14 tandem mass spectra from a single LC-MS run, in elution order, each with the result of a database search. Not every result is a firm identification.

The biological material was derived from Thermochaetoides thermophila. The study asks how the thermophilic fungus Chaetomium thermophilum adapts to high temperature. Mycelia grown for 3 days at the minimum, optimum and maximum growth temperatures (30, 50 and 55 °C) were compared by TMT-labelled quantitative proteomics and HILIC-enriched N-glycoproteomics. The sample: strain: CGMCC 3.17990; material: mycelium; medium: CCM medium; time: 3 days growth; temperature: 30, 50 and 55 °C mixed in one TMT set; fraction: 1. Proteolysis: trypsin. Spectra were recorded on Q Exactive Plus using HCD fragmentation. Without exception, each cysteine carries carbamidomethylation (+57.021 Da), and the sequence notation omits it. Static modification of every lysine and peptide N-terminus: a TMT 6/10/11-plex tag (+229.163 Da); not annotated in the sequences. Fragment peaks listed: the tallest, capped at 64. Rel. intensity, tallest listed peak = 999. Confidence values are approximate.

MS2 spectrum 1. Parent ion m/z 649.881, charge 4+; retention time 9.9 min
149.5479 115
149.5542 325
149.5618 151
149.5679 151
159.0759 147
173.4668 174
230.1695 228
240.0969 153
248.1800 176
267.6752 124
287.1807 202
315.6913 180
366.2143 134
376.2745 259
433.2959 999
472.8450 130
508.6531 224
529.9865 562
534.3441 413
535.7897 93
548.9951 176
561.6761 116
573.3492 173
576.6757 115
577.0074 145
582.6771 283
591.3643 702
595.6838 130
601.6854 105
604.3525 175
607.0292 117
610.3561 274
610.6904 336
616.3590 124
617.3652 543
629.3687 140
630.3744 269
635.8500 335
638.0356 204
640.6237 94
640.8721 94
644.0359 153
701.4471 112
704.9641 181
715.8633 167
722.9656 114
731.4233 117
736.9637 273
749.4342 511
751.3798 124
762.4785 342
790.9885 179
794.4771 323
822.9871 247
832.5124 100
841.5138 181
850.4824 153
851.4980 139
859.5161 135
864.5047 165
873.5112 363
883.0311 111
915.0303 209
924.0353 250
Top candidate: KKPGM[+15.9949]VGAN[+0.9840]GTTTGGTGK picked at isotope +1 (90%)
PTMs: oxidation on M5 and deamidation on N9; Calculated monoisotopic mass: 2594.4873 Da; Share of listed intensity explained: 55%; Neutral mass: 2595.495 Da (M+1 peak); Stretches of unproven order: K1-K2, P3-G7, T13-G14
Identified fragments: 159.0759 -> internal GT | 230.1695 -> intact tag | 267.6752 -> y3^2 | 287.1807 -> y4-18^2 | 315.6913 -> y5-18^2 | 366.2143 -> y6-18^2 | 376.2745 -> y1 | 433.2959 -> y2 | 472.8450 -> b2^2 | 529.9865 -> b9^3 | 534.3441 -> y3 | 548.9951 -> b10^3 | 573.3492 -> y4-18 | 582.6771 -> b11^3 | 591.3643 -> y4 | 616.3590 -> b12^3 | 630.3744 -> y5-18 | 701.4471 -> b7^2 | 731.4233 -> y6-18 | 736.9637 -> b8^2 | 749.4342 -> y6 | 794.4771 -> b9^2 | 822.9871 -> b10^2 | 850.4824 -> y7 | 864.5047 -> b11-18^2 | 873.5112 -> b11^2 | 915.0303 -> b12-18^2 | 924.0353 -> b12^2

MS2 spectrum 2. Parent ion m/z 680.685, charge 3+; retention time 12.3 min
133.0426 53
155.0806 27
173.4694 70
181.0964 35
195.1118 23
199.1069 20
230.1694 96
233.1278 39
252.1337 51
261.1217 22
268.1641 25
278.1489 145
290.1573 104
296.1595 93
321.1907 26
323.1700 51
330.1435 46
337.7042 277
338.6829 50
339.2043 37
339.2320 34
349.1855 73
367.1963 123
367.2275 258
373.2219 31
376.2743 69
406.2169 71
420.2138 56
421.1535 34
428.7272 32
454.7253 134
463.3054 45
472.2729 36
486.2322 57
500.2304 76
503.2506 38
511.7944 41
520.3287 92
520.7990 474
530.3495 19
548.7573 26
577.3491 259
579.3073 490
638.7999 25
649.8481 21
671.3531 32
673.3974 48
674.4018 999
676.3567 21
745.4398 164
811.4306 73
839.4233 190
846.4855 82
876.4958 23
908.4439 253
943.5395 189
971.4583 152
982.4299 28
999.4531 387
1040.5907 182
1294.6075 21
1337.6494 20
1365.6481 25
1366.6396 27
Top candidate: HPDPYCPPTAPGGSK picked at isotope +1 (99%)
PTMs: only the fixed ones; Calculated monoisotopic mass: 2038.0348 Da; Share of listed intensity explained: 83%; Neutral mass: 2039.033 Da (M+1 peak); Stretches of unproven order: P2-D3
Identified fragments: 133.0426 -> immonium C(cam) | 155.0806 -> internal PG | 181.0964 -> internal PT-18 | 195.1118 -> internal PP | 199.1069 -> internal PT | 230.1694 -> intact tag | 233.1278 -> internal PY-28 | 261.1217 -> internal PY | 278.1489 -> internal PPT-18 | 290.1573 -> b3^2 | 296.1595 -> internal PPT | 337.7042 -> y5^2 | 338.6829 -> b4^2 | 339.2320 -> a1 | 367.1963 -> internal PPTA | 367.2275 -> b1 | 373.2219 -> y6^2 | 376.2743 -> y1 | 420.2138 -> b5^2 | 421.1535 -> internal PYC | 463.3054 -> y2 | 472.2729 -> y8^2 | 500.2304 -> b6^2 | 511.7944 -> y9-18^2 | 520.3287 -> y3 | 520.7990 -> y9^2 | 548.7573 -> b7^2 | 577.3491 -> y4 | 579.3073 -> b3 | 638.7999 -> b9-18^2 | 674.4018 -> y5 | 676.3567 -> b4 | 745.4398 -> y6 | 811.4306 -> a5 | 839.4233 -> b5 | 846.4855 -> y7 | 943.5395 -> y8 | 971.4583 -> a6 | 999.4531 -> b6 | 1040.5907 -> y9 | 1294.6075 -> b9 | 1337.6494 -> a10 | 1365.6481 -> b10 | 1366.6396 -> b10 13C

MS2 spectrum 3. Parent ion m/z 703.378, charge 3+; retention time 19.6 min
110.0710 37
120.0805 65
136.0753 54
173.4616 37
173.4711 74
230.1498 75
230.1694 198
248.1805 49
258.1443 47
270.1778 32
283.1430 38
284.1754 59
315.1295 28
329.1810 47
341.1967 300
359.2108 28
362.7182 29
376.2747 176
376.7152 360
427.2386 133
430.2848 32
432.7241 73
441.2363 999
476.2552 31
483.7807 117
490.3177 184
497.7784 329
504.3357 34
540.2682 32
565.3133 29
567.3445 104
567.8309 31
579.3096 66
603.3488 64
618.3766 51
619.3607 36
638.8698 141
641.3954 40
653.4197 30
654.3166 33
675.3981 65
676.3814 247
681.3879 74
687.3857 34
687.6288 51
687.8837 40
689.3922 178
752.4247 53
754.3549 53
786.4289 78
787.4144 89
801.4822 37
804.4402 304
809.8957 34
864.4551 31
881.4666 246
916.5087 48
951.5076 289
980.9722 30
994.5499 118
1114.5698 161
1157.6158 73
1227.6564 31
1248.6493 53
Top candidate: LSHNAEIYFQGQ[+0.9840]NK (80%) / LSHNAEIYFQ[+0.9840]GQNK (15%)
Neutral mass: 2107.112 Da
Identified fragments for the first candidate: 110.0710 -> immonium H | 120.0805 -> immonium F | 136.0753 -> immonium Y | 230.1694 -> intact tag | 284.1754 -> b3^2 | 315.1295 -> internal NAE | 341.1967 -> b4^2 | 376.2747 -> y1 | 376.7152 -> b5^2 | 430.2848 -> b2 | 432.7241 -> b6-17^2 | 441.2363 -> b6^2 | 476.2552 -> y6^2 | 490.3177 -> y2 | 497.7784 -> b7^2 | 567.3445 -> b3 | 579.3096 -> b8^2 | 619.3607 -> y3 | 676.3814 -> y4 | 681.3879 -> b4 | 752.4247 -> b5 | 787.4144 -> y5-17 | 804.4402 -> y5 | 881.4666 -> b6 | 951.5076 -> y6 | 994.5499 -> b7 | 1114.5698 -> y7 | 1157.6158 -> b8 | 1227.6564 -> y8

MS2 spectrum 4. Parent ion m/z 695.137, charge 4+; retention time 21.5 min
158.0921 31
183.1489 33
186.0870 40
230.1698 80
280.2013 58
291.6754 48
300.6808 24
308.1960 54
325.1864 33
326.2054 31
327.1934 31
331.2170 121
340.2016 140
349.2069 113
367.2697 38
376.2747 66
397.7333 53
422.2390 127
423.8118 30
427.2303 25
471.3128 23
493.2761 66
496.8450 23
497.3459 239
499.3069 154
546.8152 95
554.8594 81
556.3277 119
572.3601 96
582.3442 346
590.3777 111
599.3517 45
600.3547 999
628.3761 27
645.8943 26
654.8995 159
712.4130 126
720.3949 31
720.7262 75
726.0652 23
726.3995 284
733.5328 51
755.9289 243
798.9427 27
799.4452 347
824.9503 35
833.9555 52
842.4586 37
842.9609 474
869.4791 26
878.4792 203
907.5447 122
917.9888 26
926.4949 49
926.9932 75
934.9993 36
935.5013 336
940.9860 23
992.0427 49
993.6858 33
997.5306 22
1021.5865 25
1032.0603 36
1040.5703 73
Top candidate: TPATPPINASSSDEADFIKK picked at isotope +1 (99%)
PTMs: only the fixed ones; Calculated monoisotopic mass: 2775.5263 Da; Share of listed intensity explained: 82%; Neutral mass: 2776.519 Da (M+1 peak); Stretches of unproven order: P2-A3
Identified fragments: 158.0921 -> internal NA-28 | 186.0870 -> internal NA | 230.1698 -> intact tag | 308.1960 -> internal PPI | 325.1864 -> internal PIN | 331.2170 -> b1 | 367.2697 -> y2^2 | 376.2747 -> y1 | 422.2390 -> internal PPIN | 423.8118 -> y3^2 | 471.3128 -> a3 | 493.2761 -> internal PPINA | 497.3459 -> y4^2 | 499.3069 -> b3 | 554.8594 -> y5^2 | 572.3601 -> a4 | 582.3442 -> b4-18 | 590.3777 -> y6^2 | 600.3547 -> b4 | 645.8943 -> y7-18^2 | 654.8995 -> y7^2 | 712.4130 -> y8^2 | 726.3995 -> y16^3 | 733.5328 -> y2 | 755.9289 -> y9^2 | 799.4452 -> y10^2 | 833.9555 -> y11-18^2 | 842.9609 -> y11^2 | 869.4791 -> y12-18^2 | 878.4792 -> y12^2 | 907.5447 -> b7 | 926.4949 -> y13-18^2 | 926.9932 -> y13-17^2 | 935.5013 -> y13^2 | 992.0427 -> y14^2 | 993.6858 -> y4 | 1021.5865 -> b8 | 1032.0603 -> y15-17^2 | 1040.5703 -> y15^2

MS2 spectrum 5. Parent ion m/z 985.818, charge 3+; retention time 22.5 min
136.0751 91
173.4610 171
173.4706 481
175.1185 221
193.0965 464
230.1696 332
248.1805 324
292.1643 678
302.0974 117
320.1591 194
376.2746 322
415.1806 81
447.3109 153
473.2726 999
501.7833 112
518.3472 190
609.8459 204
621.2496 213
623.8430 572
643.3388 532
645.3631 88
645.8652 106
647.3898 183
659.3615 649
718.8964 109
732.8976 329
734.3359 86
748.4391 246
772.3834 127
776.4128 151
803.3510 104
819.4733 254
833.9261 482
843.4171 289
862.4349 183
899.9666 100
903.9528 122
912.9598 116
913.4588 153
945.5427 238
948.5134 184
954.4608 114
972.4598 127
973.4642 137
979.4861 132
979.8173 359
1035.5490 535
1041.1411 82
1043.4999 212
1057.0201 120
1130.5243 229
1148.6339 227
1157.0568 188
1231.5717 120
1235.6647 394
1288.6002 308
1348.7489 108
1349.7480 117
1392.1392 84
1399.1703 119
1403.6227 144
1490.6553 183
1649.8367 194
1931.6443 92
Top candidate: NKEDGPFAFSDGTSAEAEPELER picked at isotope +1 (99%)
PTMs: only the fixed ones; Calculated monoisotopic mass: 2953.4347 Da; Share of listed intensity explained: 51%; Neutral mass: 2954.432 Da (M+1 peak); Stretches of unproven order: N1-D4, P6-F7, P19-E22
Identified fragments: 175.1185 -> y1 | 230.1696 -> intact tag | 302.0974 -> internal EDG | 473.2726 -> b4^2 | 501.7833 -> b5^2 | 623.8430 -> b7^2 | 643.3388 -> y5 | 659.3615 -> b8^2 | 732.8976 -> b9^2 | 772.3834 -> y6 | 776.4128 -> b10^2 | 833.9261 -> b11^2 | 843.4171 -> y7 | 862.4349 -> b12^2 | 903.9528 -> b13-18^2 | 912.9598 -> b13^2 | 913.4588 -> b13^2 13C | 945.5427 -> b4 | 972.4598 -> y8 | 973.4642 -> y8 13C | 979.4861 -> precursor-18^3 | 979.8173 -> precursor-18^3 13C | 1043.4999 -> y9 | 1130.5243 -> y10 | 1231.5717 -> y11 | 1288.6002 -> y12 | 1403.6227 -> y13 | 1490.6553 -> y14

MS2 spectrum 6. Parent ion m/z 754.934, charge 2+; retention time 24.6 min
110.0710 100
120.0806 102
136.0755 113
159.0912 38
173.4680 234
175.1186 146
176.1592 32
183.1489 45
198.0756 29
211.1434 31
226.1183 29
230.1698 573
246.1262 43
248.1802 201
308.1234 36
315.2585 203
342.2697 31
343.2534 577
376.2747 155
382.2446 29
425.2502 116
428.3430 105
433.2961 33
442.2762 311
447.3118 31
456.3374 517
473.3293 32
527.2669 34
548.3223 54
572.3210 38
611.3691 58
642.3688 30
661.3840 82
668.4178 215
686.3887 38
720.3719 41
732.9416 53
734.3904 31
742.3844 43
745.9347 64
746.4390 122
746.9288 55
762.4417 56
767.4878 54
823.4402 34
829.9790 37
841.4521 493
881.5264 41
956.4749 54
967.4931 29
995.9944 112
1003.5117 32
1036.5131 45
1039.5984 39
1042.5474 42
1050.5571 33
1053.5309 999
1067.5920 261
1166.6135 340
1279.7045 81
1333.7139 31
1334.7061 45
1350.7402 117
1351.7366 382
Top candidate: IIPDVNGEPLGR (99%)
PTMs: only the fixed ones; Calculated monoisotopic mass: 1507.8561 Da; Share of listed intensity explained: 65%; Neutral mass: 1507.853 Da; Stretches of unproven order: G7-E8, P9-G11
Identified fragments: 175.1186 -> y1 | 183.1489 -> internal IP-28 | 211.1434 -> internal IP | 230.1698 -> intact tag | 315.2585 -> a1 | 343.2534 -> b1 | 425.2502 -> y4-17 | 428.3430 -> a2 | 442.2762 -> y4 | 456.3374 -> b2 | 527.2669 -> y10^2 | 668.4178 -> b4 | 742.3844 -> y7 | 745.9347 -> precursor-18^2 | 767.4878 -> b5 | 823.4402 -> y8-18 | 841.4521 -> y8 | 881.5264 -> b6 | 956.4749 -> y9 | 1036.5131 -> y10-17 | 1039.5984 -> a8 | 1050.5571 -> b8-17 | 1053.5309 -> y10 | 1067.5920 -> b8 | 1166.6135 -> y11

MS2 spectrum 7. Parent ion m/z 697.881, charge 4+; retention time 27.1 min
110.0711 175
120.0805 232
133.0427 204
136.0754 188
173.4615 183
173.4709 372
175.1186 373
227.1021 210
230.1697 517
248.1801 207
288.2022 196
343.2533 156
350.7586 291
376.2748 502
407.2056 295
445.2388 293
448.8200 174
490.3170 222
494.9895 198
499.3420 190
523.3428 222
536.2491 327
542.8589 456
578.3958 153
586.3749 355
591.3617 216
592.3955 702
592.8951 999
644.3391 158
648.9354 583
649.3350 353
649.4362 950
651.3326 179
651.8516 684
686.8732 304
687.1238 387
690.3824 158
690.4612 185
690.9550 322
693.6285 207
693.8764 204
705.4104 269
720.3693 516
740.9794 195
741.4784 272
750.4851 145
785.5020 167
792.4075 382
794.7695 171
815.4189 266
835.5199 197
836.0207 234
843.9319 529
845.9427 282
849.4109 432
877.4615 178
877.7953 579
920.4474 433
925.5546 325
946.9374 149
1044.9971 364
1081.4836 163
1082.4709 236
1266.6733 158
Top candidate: none found
Neutral mass: 2787.495 Da

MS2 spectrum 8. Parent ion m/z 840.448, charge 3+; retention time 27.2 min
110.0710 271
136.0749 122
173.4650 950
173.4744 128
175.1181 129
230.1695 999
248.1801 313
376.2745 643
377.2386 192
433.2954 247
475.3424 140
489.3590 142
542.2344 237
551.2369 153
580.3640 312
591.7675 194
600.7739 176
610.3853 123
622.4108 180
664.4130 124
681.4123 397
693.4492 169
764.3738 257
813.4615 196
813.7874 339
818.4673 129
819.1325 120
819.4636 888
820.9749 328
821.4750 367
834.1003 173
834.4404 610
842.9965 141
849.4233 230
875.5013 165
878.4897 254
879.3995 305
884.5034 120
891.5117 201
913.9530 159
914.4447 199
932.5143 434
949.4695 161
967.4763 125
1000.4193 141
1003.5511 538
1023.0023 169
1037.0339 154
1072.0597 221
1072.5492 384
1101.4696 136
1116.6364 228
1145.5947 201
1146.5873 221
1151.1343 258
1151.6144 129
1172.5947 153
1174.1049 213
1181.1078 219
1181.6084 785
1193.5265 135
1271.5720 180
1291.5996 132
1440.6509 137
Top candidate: FANSDN[+0.9840]ANEFKEAFVK (98%)
PTMs: deamidation on N6; Calculated monoisotopic mass: 2518.3312 Da; Share of listed intensity explained: 35%; Neutral mass: 2518.322 Da; Stretches of unproven order: A2-D5, A7-E9, F10-K11
Identified fragments: 230.1695 -> intact tag | 376.2745 -> y1 | 377.2386 -> b1 | 475.3424 -> y2 | 622.4108 -> y3 | 693.4492 -> y4 | 764.3738 -> b5 | 820.9749 -> y10^2 | 821.4750 -> y10^2 13C | 834.4404 -> precursor-18^3 | 849.4233 -> b11^2 | 878.4897 -> y11^2 | 879.3995 -> b6 | 913.9530 -> b12^2 | 949.4695 -> b13^2 | 1023.0023 -> b14^2 | 1072.0597 -> y15^2 | 1072.5492 -> b15^2 | 1193.5265 -> b9

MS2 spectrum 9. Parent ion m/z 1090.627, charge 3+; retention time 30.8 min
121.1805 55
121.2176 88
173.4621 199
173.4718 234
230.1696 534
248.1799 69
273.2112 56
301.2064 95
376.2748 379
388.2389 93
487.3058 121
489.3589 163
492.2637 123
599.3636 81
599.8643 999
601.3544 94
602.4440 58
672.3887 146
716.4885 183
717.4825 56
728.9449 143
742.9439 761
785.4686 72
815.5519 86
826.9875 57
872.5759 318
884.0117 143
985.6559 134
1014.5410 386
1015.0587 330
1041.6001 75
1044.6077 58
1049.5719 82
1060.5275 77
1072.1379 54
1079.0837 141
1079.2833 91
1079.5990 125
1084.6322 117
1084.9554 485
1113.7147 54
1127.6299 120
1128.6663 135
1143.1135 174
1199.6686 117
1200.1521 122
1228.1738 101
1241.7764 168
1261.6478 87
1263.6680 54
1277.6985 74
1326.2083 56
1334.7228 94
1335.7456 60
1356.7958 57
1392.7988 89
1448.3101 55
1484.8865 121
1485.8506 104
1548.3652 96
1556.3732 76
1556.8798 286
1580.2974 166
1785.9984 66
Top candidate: ASVNALNN[+0.9840]LKPANFDQQLGVNIIK (80%) / ASVNALN[+0.9840]NLKPANFDQQLGVNIIK (15%)
Neutral mass: 3268.859 Da
Identified fragments for the first candidate: 230.1696 -> intact tag | 273.2112 -> a1 | 301.2064 -> b1 | 376.2748 -> y1 | 388.2389 -> b2 | 487.3058 -> b3 | 489.3589 -> y2 | 601.3544 -> b4 | 602.4440 -> y3 | 672.3887 -> b5 | 716.4885 -> y4 | 742.9439 -> b10^2 | 785.4686 -> b6 | 815.5519 -> y5 | 826.9875 -> b12^2 | 872.5759 -> y6 | 884.0117 -> b13^2 | 985.6559 -> y7 | 1014.5410 -> b8 | 1015.0587 -> b15^2 | 1072.1379 -> y15^2 | 1079.0837 -> b16^2 | 1084.6322 -> precursor-18^3 | 1084.9554 -> precursor-17^3 | 1113.7147 -> y8 | 1127.6299 -> b9 | 1128.6663 -> y16^2 | 1143.1135 -> b17^2 | 1199.6686 -> b18^2 | 1228.1738 -> b19^2 | 1241.7764 -> y9 | 1277.6985 -> b20^2 | 1326.2083 -> b21-17^2 | 1334.7228 -> b21^2 | 1356.7958 -> y10 | 1484.8865 -> b10 | 1485.8506 -> y11-18 | 1785.9984 -> y14

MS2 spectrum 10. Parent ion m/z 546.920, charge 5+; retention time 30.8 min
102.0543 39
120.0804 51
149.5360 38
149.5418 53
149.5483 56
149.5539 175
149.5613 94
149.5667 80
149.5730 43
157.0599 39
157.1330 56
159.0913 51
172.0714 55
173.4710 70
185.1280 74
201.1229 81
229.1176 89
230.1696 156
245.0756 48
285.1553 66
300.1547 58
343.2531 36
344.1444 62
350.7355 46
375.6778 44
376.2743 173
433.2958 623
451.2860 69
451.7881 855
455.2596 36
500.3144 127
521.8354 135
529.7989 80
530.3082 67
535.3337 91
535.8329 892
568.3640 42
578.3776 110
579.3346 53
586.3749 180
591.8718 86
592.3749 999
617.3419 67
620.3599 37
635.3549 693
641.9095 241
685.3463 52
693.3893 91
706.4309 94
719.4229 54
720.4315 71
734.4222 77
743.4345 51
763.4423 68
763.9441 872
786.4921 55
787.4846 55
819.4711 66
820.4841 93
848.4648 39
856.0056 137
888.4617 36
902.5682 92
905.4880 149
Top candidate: SKLDPALVEDIALGNVSDGK picked at isotope +2 (99%)
PTMs: only the fixed ones; Calculated monoisotopic mass: 2727.5627 Da; Share of listed intensity explained: 77%; Neutral mass: 2729.564 Da (M+2 peak); Stretches of unproven order: S1-D4, S17-D18
Identified fragments: 102.0543 -> immonium E | 157.1330 -> internal AL-28 | 172.0714 -> internal GN | 185.1280 -> internal AL | 201.1229 -> internal LD-28 | 229.1176 -> internal LD | 230.1696 -> intact tag | 245.0756 -> internal ED | 285.1553 -> internal LGN | 300.1547 -> internal DIA | 344.1444 -> internal VED | 376.2743 -> y1 | 433.2958 -> y2 | 451.7881 -> b4^2 | 500.3144 -> b5^2 | 530.3082 -> y3-18 | 535.8329 -> b6^2 | 586.3749 -> internal KLD | 592.3749 -> b7^2 | 617.3419 -> y4-18 | 635.3549 -> y4 | 641.9095 -> b8^2 | 706.4309 -> b9^2 | 734.4222 -> y5 | 763.9441 -> b10^2 | 820.4841 -> b11^2 | 848.4648 -> y6 | 856.0056 -> b12^2 | 888.4617 -> y7-17 | 902.5682 -> b4 | 905.4880 -> y7

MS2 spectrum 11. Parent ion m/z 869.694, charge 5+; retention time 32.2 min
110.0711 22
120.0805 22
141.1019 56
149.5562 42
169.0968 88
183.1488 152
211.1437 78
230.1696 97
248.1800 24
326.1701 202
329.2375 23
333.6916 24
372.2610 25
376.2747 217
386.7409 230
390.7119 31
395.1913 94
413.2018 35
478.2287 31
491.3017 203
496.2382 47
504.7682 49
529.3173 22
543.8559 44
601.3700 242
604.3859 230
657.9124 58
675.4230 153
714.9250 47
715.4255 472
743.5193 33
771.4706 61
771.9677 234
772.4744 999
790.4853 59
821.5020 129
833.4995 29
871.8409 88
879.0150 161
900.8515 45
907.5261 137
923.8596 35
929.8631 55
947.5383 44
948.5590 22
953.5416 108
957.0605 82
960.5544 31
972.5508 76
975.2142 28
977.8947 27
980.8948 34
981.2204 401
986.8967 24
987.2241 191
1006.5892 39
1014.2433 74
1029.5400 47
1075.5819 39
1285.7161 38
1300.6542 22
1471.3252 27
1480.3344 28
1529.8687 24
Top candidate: VGKPFVDIDIVDGVVKEDSSATVPIDSTPALDK picked at isotope +1 (99%)
PTMs: only the fixed ones; Calculated monoisotopic mass: 4342.4335 Da; Share of listed intensity explained: 80%; Neutral mass: 4343.434 Da (M+1 peak); Stretches of unproven order: G2-K3, P4-V6, P24-I25, S27-T28
Identified fragments: 120.0805 -> immonium F | 141.1019 -> internal PA-28 | 169.0968 -> internal PA | 183.1488 -> internal PI-28 | 211.1437 -> internal PI | 230.1696 -> intact tag | 326.1701 -> internal PID | 329.2375 -> b1 | 372.2610 -> b3^2 | 376.2747 -> y1 | 386.7409 -> y5^2 | 413.2018 -> internal PIDS | 491.3017 -> y2 | 543.8559 -> b6^2 | 601.3700 -> b7^2 | 604.3859 -> y3 | 657.9124 -> b8^2 | 675.4230 -> y4 | 715.4255 -> b9^2 | 743.5193 -> b3 | 771.9677 -> b10^2 | 772.4744 -> y5 | 790.4853 -> b16^3 | 821.5020 -> b11^2 | 833.4995 -> b17^3 | 871.8409 -> b18^3 | 879.0150 -> b12^2 | 900.8515 -> b19^3 | 907.5261 -> b13^2 | 929.8631 -> b20^3 | 953.5416 -> b21^3 | 957.0605 -> b14^2 | 960.5544 -> y7 | 987.2241 -> b22^3 | 1006.5892 -> b15^2 | 1075.5819 -> y8 | 1285.7161 -> y10 | 1471.3252 -> b22-18^2 | 1480.3344 -> b22^2 | 1529.8687 -> b23^2

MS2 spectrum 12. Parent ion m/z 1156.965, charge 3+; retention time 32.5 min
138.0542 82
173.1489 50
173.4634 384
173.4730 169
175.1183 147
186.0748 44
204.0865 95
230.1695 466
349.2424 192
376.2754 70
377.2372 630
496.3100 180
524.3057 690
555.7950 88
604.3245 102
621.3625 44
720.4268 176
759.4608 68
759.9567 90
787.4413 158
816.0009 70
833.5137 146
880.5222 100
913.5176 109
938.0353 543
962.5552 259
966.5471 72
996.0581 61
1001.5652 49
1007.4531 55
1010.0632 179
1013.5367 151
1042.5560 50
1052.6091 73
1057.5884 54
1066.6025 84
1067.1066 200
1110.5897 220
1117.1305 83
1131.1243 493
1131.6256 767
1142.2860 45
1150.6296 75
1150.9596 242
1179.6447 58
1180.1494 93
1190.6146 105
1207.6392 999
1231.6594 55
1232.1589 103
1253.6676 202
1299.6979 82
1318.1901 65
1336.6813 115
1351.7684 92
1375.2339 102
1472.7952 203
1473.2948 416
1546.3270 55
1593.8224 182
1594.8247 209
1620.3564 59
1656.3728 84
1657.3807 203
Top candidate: FFPVLEPTKLEDGSIEPPPESNQGILR picked at isotope +1 (99%)
PTMs: only the fixed ones; Calculated monoisotopic mass: 3466.8754 Da; Share of listed intensity explained: 81%; Neutral mass: 3467.873 Da (M+1 peak); Stretches of unproven order: P7-K9, P19-E20, S21-L26
Identified fragments: 175.1183 -> y1 | 230.1695 -> intact tag | 349.2424 -> a1 | 377.2372 -> b1 | 496.3100 -> a2 | 524.3057 -> b2 | 555.7950 -> y10^2 | 604.3245 -> y11^2 | 621.3625 -> b3 | 720.4268 -> b4 | 759.4608 -> b9^2 | 759.9567 -> b9^2 13C | 787.4413 -> y7 | 816.0009 -> b10^2 | 833.5137 -> b5 | 880.5222 -> b11^2 | 913.5176 -> internal PTKLED | 938.0353 -> b12^2 | 962.5552 -> b6 | 966.5471 -> b13^2 | 1010.0632 -> b14^2 | 1013.5367 -> y9 | 1066.6025 -> b15^2 | 1067.1066 -> b15^2 13C | 1110.5897 -> y10 | 1131.1243 -> b16^2 | 1131.6256 -> b16^2 13C | 1150.6296 -> precursor-18^3 | 1150.9596 -> precursor-17^3 | 1179.6447 -> b17^2 | 1180.1494 -> b17^2 13C | 1190.6146 -> y11-17 | 1207.6392 -> y11 | 1253.6676 -> y21^2 | 1318.1901 -> y22^2 | 1336.6813 -> y12 | 1472.7952 -> y25^2 | 1473.2948 -> y25^2 13C | 1546.3270 -> y26^2 | 1593.8224 -> y15 | 1594.8247 -> y15 13C

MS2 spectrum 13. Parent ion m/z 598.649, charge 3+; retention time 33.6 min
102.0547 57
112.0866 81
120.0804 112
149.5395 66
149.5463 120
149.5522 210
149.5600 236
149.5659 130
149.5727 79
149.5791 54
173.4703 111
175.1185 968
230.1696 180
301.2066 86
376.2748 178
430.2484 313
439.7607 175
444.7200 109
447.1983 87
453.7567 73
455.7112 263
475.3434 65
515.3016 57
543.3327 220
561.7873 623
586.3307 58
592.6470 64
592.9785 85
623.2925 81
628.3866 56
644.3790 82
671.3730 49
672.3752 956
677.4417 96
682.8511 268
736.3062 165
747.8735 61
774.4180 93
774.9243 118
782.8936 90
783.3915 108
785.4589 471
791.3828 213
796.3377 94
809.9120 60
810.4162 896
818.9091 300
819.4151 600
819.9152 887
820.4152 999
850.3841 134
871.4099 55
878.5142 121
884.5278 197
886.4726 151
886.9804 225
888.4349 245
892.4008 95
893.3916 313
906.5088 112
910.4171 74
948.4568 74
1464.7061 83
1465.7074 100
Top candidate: no reliable match
Neutral mass: 1792.925 Da

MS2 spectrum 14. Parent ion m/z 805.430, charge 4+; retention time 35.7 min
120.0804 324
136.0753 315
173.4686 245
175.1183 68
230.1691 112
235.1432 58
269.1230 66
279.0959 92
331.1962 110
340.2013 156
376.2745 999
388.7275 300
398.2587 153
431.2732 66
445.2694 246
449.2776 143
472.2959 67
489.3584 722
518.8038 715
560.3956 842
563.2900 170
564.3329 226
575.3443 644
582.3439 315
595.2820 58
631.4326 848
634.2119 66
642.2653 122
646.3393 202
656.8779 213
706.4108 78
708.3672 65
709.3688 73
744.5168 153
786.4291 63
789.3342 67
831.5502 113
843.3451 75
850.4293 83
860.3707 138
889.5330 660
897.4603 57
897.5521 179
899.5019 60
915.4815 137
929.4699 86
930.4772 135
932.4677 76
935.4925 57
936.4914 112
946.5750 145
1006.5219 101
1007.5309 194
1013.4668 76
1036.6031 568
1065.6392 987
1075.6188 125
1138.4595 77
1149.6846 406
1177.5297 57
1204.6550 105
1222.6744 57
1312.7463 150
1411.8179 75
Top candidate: PAPSPPIFLYVVDTCQEEDSLAALK (99%)
PTMs: only the fixed ones; Calculated monoisotopic mass: 3217.6986 Da; Share of listed intensity explained: 52%; Neutral mass: 3217.691 Da; Stretches of unproven order: P1-A2, P3-S4, P5-I7, V12-Q16
Identified fragments: 120.0804 -> immonium F | 136.0753 -> immonium Y | 230.1691 -> intact tag | 376.2745 -> y1 | 398.2587 -> b2 | 489.3584 -> y2 | 560.3956 -> y3 | 564.3329 -> b4-18 | 582.3439 -> b4 | 631.4326 -> y4 | 744.5168 -> y5 | 831.5502 -> y6 | 889.5330 -> b7 | 946.5750 -> y7 | 1036.6031 -> b8 | 1075.6188 -> y8 | 1149.6846 -> b9 | 1204.6550 -> y9 | 1312.7463 -> b10 | 1411.8179 -> b11